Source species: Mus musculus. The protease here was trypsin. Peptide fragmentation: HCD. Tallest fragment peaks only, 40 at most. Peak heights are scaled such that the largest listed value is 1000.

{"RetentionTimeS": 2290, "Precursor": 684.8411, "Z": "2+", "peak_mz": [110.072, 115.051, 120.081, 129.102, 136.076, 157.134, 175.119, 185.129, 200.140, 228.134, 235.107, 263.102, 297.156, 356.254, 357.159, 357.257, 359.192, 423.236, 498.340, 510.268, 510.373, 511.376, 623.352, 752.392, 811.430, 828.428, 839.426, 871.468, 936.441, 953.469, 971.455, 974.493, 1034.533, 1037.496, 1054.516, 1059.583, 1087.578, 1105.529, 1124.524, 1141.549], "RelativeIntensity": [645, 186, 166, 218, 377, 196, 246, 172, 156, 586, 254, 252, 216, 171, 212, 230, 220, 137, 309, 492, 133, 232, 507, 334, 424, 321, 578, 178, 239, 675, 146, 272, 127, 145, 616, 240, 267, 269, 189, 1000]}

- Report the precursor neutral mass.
  1367.668 Da [(m/z − 1.00728) × 2].

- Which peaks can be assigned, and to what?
  115.05 b1; 120.08 F immonium; 175.12 y1; 200.14 a2; 228.13 b2; 297.16 b3-H2O; 423.24 y3; 510.27 y4; 623.35 y5; 752.39 y6; 839.43 y7; 936.44 y8-NH3; 953.47 y8; 1037.50 y9-NH3; 1054.52 y9; 1124.52 y10-NH3; 1141.55 y10

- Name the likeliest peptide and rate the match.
  * [+43.0058]-ALSTNSELSTFR (prob. 0.85)

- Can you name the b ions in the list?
  b1 and b2.

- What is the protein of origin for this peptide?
  Collectin-12 (Colec12, Q8K4Q8), residues 101 to 112.

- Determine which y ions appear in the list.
  y1, y3, y4, y5, y6, y7, y8, y9 and y10.